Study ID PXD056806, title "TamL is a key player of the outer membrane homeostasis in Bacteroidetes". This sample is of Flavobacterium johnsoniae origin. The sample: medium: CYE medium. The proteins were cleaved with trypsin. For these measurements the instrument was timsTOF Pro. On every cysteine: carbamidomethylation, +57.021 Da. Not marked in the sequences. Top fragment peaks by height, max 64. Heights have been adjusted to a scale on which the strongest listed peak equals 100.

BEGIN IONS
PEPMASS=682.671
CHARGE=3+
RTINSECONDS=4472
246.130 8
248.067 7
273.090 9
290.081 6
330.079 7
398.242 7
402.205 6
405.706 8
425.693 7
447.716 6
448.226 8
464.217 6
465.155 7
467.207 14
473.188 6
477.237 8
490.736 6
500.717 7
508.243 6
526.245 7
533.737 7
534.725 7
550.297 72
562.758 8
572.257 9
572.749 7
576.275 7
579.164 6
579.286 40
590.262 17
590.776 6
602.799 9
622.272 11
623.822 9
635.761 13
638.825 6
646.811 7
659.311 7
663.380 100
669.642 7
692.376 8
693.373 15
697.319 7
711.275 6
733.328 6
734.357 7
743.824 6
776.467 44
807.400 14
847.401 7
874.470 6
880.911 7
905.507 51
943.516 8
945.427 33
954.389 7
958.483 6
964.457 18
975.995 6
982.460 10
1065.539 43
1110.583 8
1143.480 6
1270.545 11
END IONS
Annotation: 248.067 (internal SC), 290.081 (internal CE), 447.716 (b8++), 550.297 (y4), 579.286 (b5), 635.761 (b11++), 663.380 (y5), 692.376 (b6), 734.357 (y12++), 776.467 (y6), 807.400 (b7), 905.507 (y7), 1065.539 (y8), 1270.545 (b11)
Putative peptide: IHQAEIDSSCELIDFLR [very high, 99%]
Modified residues: only the fixed ones
Elemental formula: C88H140N24O30S
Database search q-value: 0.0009
Protein match: L-glutamate gamma-semialdehyde dehydrogenase (SAMN05444388_101152, A0A1M5FX64)
Order taken from the database: I1-E5, D14-R17